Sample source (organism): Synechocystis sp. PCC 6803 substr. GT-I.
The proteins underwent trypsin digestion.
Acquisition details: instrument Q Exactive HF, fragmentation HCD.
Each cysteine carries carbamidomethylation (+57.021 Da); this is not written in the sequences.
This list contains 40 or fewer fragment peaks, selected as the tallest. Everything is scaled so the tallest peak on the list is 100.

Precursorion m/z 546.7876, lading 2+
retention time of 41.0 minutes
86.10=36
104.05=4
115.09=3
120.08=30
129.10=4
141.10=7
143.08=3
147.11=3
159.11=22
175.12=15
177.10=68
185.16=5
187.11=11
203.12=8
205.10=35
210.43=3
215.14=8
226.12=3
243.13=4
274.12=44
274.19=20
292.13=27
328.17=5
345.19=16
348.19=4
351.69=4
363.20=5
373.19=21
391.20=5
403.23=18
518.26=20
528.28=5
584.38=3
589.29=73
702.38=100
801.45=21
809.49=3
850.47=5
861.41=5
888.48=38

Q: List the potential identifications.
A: GFSVIADEVR - secure, 99%

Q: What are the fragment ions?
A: y1+ (175.12); y2+ (274.19); y3+ (403.23); y4+ (518.26); y5+ (589.29); y6+ (702.38); y6++ (351.69); y7+ (801.45); y8+ (888.48); b2+ (205.10); b3+ (292.13); b4+ (391.20); b3-H2O+ (274.12); b4-H2O+ (373.19); a2+ (177.10); a4+ (363.20); internal SV-CO (159.11); internal SV (187.11); immonium L/I (86.10); immonium F (120.08)

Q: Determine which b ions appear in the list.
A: b2, b3 and b4.